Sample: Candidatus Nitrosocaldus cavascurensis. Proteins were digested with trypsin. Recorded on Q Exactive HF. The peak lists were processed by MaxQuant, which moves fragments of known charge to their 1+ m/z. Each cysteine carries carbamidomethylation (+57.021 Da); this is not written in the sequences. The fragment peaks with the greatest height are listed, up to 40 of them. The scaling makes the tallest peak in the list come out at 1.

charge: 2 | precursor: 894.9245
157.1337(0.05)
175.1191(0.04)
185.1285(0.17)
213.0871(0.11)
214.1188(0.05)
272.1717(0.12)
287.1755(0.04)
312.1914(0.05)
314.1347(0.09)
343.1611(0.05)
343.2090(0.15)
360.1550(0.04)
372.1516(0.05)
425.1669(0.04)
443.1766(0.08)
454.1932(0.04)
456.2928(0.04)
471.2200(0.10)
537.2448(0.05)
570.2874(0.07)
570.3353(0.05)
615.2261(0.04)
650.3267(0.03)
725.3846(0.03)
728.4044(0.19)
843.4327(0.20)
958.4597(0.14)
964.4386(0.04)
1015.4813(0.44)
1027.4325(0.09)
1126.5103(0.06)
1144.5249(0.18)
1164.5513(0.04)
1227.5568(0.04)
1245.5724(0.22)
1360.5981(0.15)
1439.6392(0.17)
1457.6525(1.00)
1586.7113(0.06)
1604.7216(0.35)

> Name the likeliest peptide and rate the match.
IAFPDTEGN[Deamidated]DSANIAPR
Certainty: secure
Other contenders: n/a

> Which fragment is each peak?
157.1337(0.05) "a2"
175.1191(0.04) "y1"
185.1285(0.17) "b2"
213.0871(0.11) "internal PD"
214.1188(0.05) "n/a"
272.1717(0.12) "y2"
287.1755(0.04) "n/a"
312.1914(0.05) "n/a"
314.1347(0.09) "internal PDT"
343.1611(0.05) "n/a"
343.2090(0.15) "y3"
360.1550(0.04) "internal FPD"
372.1516(0.05) "n/a"
425.1669(0.04) "n/a"
443.1766(0.08) "internal PDTE"
454.1932(0.04) "n/a"
456.2928(0.04) "y4"
471.2200(0.10) "y9-NH3^2+"
537.2448(0.05) "n/a"
570.2874(0.07) "n/a"
570.3353(0.05) "y5"
615.2261(0.04) "internal PDTEGN[Deamidated]"
650.3267(0.03) "n/a"
725.3846(0.03) "n/a"
728.4044(0.19) "y7"
843.4327(0.20) "y8"
958.4597(0.14) "y9"
964.4386(0.04) "n/a"
1015.4813(0.44) "y10"
1027.4325(0.09) "n/a"
1126.5103(0.06) "y11-H2O"
1144.5249(0.18) "y11"
1164.5513(0.04) "n/a"
1227.5568(0.04) "y12-H2O"
1245.5724(0.22) "y12"
1360.5981(0.15) "y13"
1439.6392(0.17) "y14-H2O"
1457.6525(1.00) "y14"
1586.7113(0.06) "y15-H2O"
1604.7216(0.35) "y15"